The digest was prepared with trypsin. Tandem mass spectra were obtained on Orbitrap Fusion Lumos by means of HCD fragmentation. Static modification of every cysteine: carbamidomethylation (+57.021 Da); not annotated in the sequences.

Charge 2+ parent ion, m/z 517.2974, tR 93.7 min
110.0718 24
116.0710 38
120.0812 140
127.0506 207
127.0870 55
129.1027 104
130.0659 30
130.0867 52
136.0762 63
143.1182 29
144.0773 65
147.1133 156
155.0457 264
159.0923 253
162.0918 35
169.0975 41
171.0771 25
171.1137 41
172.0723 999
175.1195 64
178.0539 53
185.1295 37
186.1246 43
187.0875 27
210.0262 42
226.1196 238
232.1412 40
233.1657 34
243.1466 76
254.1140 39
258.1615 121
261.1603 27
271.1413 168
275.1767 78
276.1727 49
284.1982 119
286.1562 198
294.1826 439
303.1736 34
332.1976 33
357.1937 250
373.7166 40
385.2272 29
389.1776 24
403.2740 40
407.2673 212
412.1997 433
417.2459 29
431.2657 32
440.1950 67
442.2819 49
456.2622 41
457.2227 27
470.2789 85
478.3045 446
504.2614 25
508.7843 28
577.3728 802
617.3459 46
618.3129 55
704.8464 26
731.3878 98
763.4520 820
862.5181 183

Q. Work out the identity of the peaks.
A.
- b2, 172.07
- y6, 763.45
- y5, 577.37
- y4, 478.30
- y2, 294.18
- b2-NH3, 155.05
- W immonium, 159.09
- internal WVA, 357.19
- y3, 407.27
- internal VW, 286.16
- y7, 862.52
- b3, 271.14
- y1, 147.11
- F immonium, 120.08
- internal VW-CO, 258.16
- internal VAL, 284.20
- y1-H2O, 129.10
- internal WVAL, 470.28
- a3, 243.15
- b4-NH3, 440.20
- a2, 144.08
- y1-NH3, 130.09
- y2-H2O, 276.17
- internal VA, 171.11
- internal VWVA, 456.26
- y6-NH3^2, 373.72
- b3-NH3, 254.11
- internal AL, 185.13
- internal LF-CO, 233.17
- internal ALF, 332.20
- internal VALF, 431.27
- internal VA-CO, 143.12
- internal VWV, 385.23
- p-NH3^2, 508.78
- internal LF, 261.16
- b4, 457.22

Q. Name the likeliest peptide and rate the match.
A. GNVWVALFK (prob. 0.99)

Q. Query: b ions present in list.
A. b2, b3 and b4.

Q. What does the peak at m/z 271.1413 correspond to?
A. mz=271.1413; ion=b3; description=the first 3 residues (GNV), charge 1+